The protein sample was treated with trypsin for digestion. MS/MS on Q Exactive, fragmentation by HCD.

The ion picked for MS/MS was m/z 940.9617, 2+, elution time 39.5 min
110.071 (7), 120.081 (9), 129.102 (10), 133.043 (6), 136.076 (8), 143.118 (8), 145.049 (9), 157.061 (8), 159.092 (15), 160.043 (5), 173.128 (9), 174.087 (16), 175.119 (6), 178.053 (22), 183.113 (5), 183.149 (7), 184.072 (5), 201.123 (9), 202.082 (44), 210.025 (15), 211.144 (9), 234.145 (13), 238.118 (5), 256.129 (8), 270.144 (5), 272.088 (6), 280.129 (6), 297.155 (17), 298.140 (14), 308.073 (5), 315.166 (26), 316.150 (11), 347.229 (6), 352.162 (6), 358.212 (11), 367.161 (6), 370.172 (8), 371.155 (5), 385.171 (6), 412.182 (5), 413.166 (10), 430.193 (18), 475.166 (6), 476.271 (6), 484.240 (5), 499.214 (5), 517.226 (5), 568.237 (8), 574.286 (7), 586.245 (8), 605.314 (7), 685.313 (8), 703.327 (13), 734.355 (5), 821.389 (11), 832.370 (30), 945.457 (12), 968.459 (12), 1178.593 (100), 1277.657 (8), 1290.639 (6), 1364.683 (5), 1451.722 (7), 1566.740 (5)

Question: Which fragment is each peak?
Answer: y2 +SK 234.145; y3 +I 347.229; y4 +E 476.271; y5 +E 605.314; y6 +E 734.355; y7 +S 821.389; y8 +F 968.459; y10 +PI 1178.593; y11 +V 1277.657; y12 +S 1364.683; y13 +S 1451.722; y14 +D 1566.740; b2 +NS 202.082; b3 +L 315.166; b4 +D 430.193; b5 +S 517.226; b7 +SV 703.327; y1-18 129.102; b2-18 184.072; b3-18 297.155; b3-17 298.140; b4-18 412.182; b4-17 413.166; b5-18 499.214; b6-18 586.245; b7-18 685.313; a2 174.087; internal-SL-28 173.128; internal-SL-18 183.113; internal-PI-28 183.149; internal-SL 201.123; internal-PI 211.144; internal-SLD 316.150; internal-PIF 358.212; internal-SEEE 475.166; internal-PIFSE 574.286; immonium F 120.081

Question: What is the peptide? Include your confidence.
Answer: NSLDSSVPIFSEEEISK (confidence 0.99)

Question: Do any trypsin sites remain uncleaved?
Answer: The peptide contains none.

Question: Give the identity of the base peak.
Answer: For m/z 1178.593, the assignment is y10: the last 10 residues (PIFSEEEISK), charge 1+.